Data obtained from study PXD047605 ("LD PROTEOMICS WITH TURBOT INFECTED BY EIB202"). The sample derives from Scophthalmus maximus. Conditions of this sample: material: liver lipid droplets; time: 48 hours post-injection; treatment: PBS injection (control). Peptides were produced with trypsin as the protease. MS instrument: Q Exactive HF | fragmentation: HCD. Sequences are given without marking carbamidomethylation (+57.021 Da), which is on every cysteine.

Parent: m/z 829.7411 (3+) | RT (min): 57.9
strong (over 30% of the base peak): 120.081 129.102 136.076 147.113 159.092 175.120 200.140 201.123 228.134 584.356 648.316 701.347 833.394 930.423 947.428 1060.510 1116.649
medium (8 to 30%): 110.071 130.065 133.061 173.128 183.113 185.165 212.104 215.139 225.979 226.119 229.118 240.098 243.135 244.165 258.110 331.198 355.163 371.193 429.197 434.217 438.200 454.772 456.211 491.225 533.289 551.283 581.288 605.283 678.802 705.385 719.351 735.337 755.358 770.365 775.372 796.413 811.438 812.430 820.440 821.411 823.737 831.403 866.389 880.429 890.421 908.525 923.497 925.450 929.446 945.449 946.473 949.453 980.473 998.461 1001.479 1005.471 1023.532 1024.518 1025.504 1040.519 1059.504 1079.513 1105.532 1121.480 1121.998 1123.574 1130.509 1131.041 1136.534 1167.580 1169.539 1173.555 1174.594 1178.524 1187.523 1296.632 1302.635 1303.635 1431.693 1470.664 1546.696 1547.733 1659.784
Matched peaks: 147.11 (y1+); 244.17 (y2+); 331.20 (y3+); 581.29 (y5+); 775.37 (y7+); 947.43 (y9+); 1060.51 (y10+); 1302.64 (y12+); 1431.69 (y13+); 1546.70 (y14+); 1659.78 (y15+); 945.45 (y17++); 228.13 (b2+); 129.10 (y1-H2O+); 923.50 (b8-H2O+); 1167.58 (b10-H2O+); 1296.63 (b11-H2O+); 200.14 (a2+); 823.74 (parent-H2O+++); 371.19 (IEQ internal); 110.07 (imm H); 136.08 (imm Y); 1303.64 (y12+ isotope)
Top hit: QVIEQMVIDEELLGDGHSYSPK (very strong)
Modifications: none; Molecular formula: C108H171N27O38S; Error: +0.6 ppm; Share of listed intensity explained: 30%; Cleavages seen: 13 of 21; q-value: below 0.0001; Neutral mass: 2486.201 Da; Residues whose order the peaks leave open: Q1-V2, I3-Q5, M6-V7, E11-L12, G14-D15, G16-H17, S18-Y19